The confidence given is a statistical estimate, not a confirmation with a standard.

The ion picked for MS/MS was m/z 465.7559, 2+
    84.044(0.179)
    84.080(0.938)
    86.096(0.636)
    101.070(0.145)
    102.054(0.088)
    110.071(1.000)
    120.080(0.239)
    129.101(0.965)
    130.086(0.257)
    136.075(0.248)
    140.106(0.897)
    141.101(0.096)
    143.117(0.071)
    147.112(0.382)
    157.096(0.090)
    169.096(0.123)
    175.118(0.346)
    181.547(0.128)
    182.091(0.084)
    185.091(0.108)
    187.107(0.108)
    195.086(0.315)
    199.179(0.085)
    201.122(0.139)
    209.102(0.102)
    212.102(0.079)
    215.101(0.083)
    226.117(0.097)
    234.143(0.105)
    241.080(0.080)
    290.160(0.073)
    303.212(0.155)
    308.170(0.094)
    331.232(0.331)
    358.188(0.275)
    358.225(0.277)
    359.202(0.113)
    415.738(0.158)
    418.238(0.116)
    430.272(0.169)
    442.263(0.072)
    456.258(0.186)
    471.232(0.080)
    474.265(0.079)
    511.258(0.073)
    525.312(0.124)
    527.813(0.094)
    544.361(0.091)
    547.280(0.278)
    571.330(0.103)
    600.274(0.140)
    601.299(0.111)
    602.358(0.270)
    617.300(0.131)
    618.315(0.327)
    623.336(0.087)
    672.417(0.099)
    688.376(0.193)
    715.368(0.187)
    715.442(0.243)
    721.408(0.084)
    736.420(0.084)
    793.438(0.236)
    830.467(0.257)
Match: HGLYEK[Propionyl]K (fairly high, 90%)
Modifications: propionylation on K6
Formula: C43H67N11O12
Precursor mass error: +0.2 ppm
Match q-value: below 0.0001
From protein: Small ribosomal subunit protein eS24 (RPS24, P62847)
Protein's organism: Homo sapiens
Ion assignments: imm. E-18 at 84.044 | imm. K-17 at 84.080 | imm. L/I at 86.096 | imm. E at 102.054 | imm. H at 110.071 | y(1)-18 at 129.101 | y(1)-17 at 130.086 | imm. Y at 136.075 | y(1) at 147.112 | b(2) at 195.086 | b(3)-18 at 290.160 | b(3) at 308.170 | y(2) at 331.232 | y(3)-18 at 442.263 | b(4) at 471.232 | b(5) at 600.274 | y(4) at 623.336 | y(5) at 736.420 | y(6) at 793.438

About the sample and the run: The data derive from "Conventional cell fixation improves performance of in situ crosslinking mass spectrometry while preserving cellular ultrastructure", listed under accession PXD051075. Organisms in this study: Escherichia coli and Homo sapiens. The study tests whether pre-fixing cells with 4% formaldehyde, optionally followed by Triton X-100 permeabilization, preserves cell structure and improves in situ protein labeling and crosslinking for crosslinking mass spectrometry. These runs are monovalent NHS-ester labeling experiments in A549 lung carcinoma cells, comparing live cells with formaldehyde-fixed and fixed plus permeabilized cells, to measure the percent of the proteome labeled. The sample: strain: A549; material: cells; treatment: 4% formaldehyde fixation; dose: 1 mM labeling reagent; time: 30 min labeling; medium: Ham's F-12K with 10% FBS. Digestion was done with trypsin. Tandem mass spectra were obtained on Orbitrap Eclipse by means of HCD fragmentation.